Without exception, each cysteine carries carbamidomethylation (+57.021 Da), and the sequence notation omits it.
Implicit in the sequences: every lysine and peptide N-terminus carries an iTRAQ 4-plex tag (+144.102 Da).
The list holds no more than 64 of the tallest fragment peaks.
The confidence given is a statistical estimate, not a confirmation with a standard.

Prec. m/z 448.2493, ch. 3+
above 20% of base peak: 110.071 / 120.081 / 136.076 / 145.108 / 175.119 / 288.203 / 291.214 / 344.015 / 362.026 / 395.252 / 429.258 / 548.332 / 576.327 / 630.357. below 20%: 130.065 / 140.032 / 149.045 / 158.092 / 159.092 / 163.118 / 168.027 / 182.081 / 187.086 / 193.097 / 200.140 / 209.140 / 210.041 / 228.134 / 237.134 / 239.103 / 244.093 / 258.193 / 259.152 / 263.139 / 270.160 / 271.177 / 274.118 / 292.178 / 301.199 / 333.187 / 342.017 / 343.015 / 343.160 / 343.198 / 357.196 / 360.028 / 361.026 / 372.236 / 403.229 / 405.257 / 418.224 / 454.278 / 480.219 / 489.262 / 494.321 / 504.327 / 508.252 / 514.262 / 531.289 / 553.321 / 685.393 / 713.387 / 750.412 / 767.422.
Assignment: NIGFHVQDIR (0.99)
Modifications: only the fixed ones
Precursor error: -1.1 ppm
Share of listed intensity explained: 57%
Bond coverage: 9 of 9
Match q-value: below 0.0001
Protein: Sperm motility kinase Z (Gm4922, Q8C0N0)
Location: 303-312
Taxon: Mus musculus
Neutral mass: 1341.726 Da
Identified fragments: H immonium = 110.071; y2+ = 288.203; y1+ = 175.119; F immonium = 120.081; b3+ = 429.258; b4+ = 576.327; a4+ = 548.332; cleaved tag = 145.108; y5+ = 630.357; y4+ = 531.289; b1+ = 259.152; y1-NH3+ = 158.092; b5++ = 357.196; b2+ = 372.236; y2-NH3+ = 271.177; y6+ = 767.422; VQD internal = 343.160; y3+ = 403.229; VQ internal = 228.134; HV-CO internal = 209.140; HV internal = 237.134; a5+ = 685.393; HVQD internal = 480.219; QD internal = 244.093; b5+ = 713.387; y4-NH3+ = 514.262; VQ-CO internal = 200.140

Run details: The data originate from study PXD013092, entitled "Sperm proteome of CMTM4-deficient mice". Taxon: Mus musculus. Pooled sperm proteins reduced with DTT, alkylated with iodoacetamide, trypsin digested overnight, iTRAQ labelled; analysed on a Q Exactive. The protein sample was treated with trypsin for digestion. Note that the instrument was Q Exactive.